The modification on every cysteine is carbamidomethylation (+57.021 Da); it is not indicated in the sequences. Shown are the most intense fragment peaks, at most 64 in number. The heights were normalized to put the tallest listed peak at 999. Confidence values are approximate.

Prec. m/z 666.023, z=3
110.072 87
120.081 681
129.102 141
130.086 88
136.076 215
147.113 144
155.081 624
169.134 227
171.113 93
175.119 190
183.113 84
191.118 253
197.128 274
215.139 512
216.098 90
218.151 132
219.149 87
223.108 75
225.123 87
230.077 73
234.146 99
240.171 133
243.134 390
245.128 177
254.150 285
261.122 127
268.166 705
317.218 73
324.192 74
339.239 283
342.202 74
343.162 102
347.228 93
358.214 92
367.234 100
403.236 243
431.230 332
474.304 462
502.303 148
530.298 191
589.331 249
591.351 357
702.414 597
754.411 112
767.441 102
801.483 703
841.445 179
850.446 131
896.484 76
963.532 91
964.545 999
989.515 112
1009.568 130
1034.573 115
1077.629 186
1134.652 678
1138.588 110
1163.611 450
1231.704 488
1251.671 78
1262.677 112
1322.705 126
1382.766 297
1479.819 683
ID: LGMTNPPYILEHLAEVAK [90%]
Modifications: none
Elemental formula: C91H146N22O26S
Calculated mass: 1995.0499 Da
Explained intensity: 15%
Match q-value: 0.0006
Source protein: tRNA-t(6)A37 methylthiotransferase (LOC118272315, A0A2H1VNN1)
Location: 289-306
Protein's organism: Spodoptera frugiperda
Observed mass: 1995.047 Da
Matched peaks: y1 at 147.113 | y2 at 218.151 | y3 at 317.218 | y7 at 767.441 | y8 at 896.484 | y9 at 1009.568 | y12 at 1382.766 | y13 at 1479.819 | b2 at 171.113 | y1-H2O at 129.102 | y1-NH3 at 130.086 | immonium H at 110.072 | immonium Y at 136.076

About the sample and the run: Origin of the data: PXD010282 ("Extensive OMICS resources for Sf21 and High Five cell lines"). The study covers Spodoptera frugiperda and Trichoplusia ni. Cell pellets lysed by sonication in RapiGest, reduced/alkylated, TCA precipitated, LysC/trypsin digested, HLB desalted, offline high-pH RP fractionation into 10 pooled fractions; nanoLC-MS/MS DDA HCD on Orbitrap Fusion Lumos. The sample: strain: Sf21; material: cells; extract: tryptic peptides, high pH reversed-phase prefractionated; method: MaxQuant Andromeda peak list, HCD FTMS. Digestion enzyme: trypsin. Charge deconvolution was applied to those fragments whose charge was readable.